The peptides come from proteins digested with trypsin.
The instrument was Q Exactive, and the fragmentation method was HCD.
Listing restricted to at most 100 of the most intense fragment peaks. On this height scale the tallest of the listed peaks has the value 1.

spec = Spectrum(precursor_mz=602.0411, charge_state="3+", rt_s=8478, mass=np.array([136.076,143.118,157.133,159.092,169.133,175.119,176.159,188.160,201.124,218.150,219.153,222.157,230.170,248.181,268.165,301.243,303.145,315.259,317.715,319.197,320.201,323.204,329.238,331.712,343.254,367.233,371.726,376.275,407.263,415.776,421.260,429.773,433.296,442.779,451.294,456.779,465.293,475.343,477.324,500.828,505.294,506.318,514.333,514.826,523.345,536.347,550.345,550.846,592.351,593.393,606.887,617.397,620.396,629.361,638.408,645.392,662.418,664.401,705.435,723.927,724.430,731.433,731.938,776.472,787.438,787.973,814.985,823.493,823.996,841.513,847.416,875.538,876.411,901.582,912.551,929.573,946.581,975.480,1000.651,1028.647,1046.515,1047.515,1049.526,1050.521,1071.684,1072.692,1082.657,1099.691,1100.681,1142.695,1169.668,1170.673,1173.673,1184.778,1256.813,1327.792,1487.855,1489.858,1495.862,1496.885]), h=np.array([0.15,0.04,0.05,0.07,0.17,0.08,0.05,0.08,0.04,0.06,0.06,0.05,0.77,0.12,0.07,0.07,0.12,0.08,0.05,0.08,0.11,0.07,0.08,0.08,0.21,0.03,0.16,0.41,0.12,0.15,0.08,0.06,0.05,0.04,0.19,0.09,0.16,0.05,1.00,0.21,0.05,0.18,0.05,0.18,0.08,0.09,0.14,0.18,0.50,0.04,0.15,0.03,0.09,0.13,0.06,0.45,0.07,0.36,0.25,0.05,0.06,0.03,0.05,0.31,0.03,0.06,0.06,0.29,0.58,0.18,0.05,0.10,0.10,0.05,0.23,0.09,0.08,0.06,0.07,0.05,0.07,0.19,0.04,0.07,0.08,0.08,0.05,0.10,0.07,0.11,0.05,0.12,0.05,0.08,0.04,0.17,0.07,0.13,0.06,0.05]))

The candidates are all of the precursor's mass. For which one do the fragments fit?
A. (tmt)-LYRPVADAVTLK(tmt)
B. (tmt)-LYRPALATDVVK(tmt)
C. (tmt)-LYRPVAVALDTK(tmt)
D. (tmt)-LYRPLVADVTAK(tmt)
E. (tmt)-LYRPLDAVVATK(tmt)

C; (tmt)-LYRPVAVALDTK(tmt). The matched b and y ions number 12 for A, 8 for B, 23 for C, 7 for D and 10 for E.

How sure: very high, 99%
Matched peaks: 376.28 y1, 477.32 y2, 592.35 y3, 705.44 y4, 776.47 y5, 875.54 y6, 946.58 y7, 1142.70 y9, 731.43 y11(2+), 343.25 b1, 506.32 b2, 662.42 b3, 331.71 b3(2+), 429.77 b5(2+), 929.57 b6, 465.29 b6(2+), 1028.65 b7, 514.83 b7(2+), 1099.69 b8, 550.35 b8(2+), 606.89 b9(2+), 1327.79 b10, 664.40 b10(2+), 645.39 b3-NH3, 371.73 b4-NH3(2+), 841.51 b5-NH3, 421.26 b5-NH3(2+), 912.55 b6-NH3, 456.78 b6-NH3(2+), 1082.66 b8-NH3, 315.26 a1, 901.58 a6, 1000.65 a7, 1071.68 a8, 268.17 internal PVA, 367.23 internal PVAV, 136.08 imm Y, 230.17 cleaved tag, 550.85 b8(2+)+i, 1072.69 a8+i